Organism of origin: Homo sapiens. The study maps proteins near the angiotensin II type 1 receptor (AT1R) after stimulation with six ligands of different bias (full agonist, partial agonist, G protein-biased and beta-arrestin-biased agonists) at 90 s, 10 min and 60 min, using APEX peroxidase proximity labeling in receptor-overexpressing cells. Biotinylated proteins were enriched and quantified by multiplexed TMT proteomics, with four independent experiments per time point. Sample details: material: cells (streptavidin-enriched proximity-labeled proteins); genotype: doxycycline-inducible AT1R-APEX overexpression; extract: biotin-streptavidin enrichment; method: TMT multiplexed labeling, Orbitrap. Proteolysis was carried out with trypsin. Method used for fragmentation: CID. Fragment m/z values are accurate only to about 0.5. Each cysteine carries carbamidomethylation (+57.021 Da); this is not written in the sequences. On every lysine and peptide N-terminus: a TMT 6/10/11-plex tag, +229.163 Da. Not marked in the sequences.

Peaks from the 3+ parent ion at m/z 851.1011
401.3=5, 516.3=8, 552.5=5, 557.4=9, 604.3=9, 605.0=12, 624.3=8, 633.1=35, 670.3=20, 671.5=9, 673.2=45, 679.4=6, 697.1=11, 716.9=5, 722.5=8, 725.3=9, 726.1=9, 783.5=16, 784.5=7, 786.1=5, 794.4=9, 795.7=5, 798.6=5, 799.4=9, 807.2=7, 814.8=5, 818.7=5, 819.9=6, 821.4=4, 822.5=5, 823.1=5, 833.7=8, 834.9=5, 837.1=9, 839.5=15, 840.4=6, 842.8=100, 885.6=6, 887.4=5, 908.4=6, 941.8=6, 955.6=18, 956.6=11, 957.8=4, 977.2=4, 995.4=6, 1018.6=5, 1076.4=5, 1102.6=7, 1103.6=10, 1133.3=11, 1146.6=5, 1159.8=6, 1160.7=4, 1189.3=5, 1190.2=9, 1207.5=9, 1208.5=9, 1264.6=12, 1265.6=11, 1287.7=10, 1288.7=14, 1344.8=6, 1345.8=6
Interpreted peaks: 401.3: y3, 516.3: y4, 557.4: b3, 604.3: y10 2+, 624.3: y11-NH3 2+ or y11-H2O 2+, 633.1: y11 2+, 670.3: b4, 671.5: b4 isotope, 673.2: b11 2+, 679.4: y5, 697.1: y12 2+, 725.3: y13 2+, 783.5: b5, 784.5: b5 isotope, 794.4: y6, 908.4: y7, 955.6: b7, 956.6: b7 isotope, 995.4: y8, 1018.6: b17 2+, 1102.6: b8, 1159.8: b9, 1160.7: b9 isotope, 1189.3: b20 2+, 1207.5: y10, 1208.5: y10 isotope, 1264.6: y11, 1265.6: y11 isotope, 1287.7: b10, 1344.8: b11
Candidates, best first:
1. DVIILGDFGQGPDSNDYDILR: 0.99
PTMs: only the fixed ones | Monoisotopic mass: 2550.2805 Da | Matched intensity: 50% | Cleavages seen: 15 of 20 | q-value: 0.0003 | Measured neutral mass: 2550.281 Da | Residues the ladder does not order: D1-I3, G6-D7, P12-D13